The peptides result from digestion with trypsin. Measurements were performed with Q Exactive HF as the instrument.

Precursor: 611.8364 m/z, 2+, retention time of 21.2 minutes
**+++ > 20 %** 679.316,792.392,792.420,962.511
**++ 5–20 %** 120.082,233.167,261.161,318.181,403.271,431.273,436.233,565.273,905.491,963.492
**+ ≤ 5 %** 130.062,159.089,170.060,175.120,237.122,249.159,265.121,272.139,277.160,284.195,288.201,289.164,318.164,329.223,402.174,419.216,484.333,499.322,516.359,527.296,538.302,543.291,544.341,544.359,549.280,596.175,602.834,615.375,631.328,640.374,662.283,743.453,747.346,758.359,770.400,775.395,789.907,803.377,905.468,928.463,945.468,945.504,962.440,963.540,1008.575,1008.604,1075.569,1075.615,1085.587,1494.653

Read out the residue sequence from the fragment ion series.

Precursor m/z = 611.8364, charge = 2+, neutral mass = 1221.658 Da.

Reading the y ions from the C-terminus, with water plus a proton (19.018) as the start:
y1 175.120: +156.102 = R
y2 289.164: +114.044 = N
y3 436.233: +147.069 = F
y4 565.273: +129.040 = E
y5 679.316: +114.043 = N
y6 792.392: +113.076 = L/I
y7 905.491: +113.099 = L/I
y8 962.511: +57.020 = G
End of the y ladder to MH+: 260.15 = tentatively F + L/I, order unknown

b ions: N-terminus first, starting mass one proton (1.007):
b2 261.161: +260.154 = tentatively F + L/I, order unknown
b3 318.181: +57.020 = G
b4 431.273: +113.092 = L/I
b5 544.341: +113.068 = L/I

These steps get as far as <260.154>GLLNEFNR, leaving the gaps open. Each L may be isoleucine.

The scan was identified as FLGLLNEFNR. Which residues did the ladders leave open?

- FL: calculated 260.152, observed 260.154
Calculated mass 1221.651 Da; observed 1221.658 Da.

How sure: 99%
Peaks accounted for: 175.12 = y1; 289.16 = y2; 436.23 = y3; 565.27 = y4; 679.32 = y5; 792.39 = y6; 905.49 = y7; 962.51 = y8; 1075.57 = y9; 538.30 = y9 2+; 261.16 = b2; 318.18 = b3; 431.27 = b4; 544.34 = b5; 272.14 = y2-NH3; 662.28 = y5-NH3; 945.47 = y8-NH3; 640.37 = b6-H2O; 770.40 = b7-NH3; 233.17 = a2; 403.27 = a4; 516.36 = a5; 602.83 = precursor-H2O 2+; 120.08 = imm F